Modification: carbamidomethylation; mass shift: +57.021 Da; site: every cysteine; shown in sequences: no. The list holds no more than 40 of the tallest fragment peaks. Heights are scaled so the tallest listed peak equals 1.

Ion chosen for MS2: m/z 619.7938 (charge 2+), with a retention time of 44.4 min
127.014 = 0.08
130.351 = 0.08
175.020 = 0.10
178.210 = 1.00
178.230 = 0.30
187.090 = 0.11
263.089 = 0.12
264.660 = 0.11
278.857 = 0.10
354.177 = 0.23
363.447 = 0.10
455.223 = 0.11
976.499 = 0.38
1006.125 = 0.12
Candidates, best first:
1. MMNGMK(gg)LSGR (0.60)
Observed mass: 1237.573 Da
Explained peaks:
m/z 263.089: b2
m/z 976.499: y8

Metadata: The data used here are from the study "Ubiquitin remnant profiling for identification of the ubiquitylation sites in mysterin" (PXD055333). The biological source of the sample is Homo sapiens. Experimental condition: strain: HEK293T; material: cells; genotype: mysterin wild type overexpression; extract: K-ε-GG ubiquitin remnant peptide enrichment. Digestion of the proteins employed trypsin. Acquisition: HCD on Orbitrap Fusion Lumos.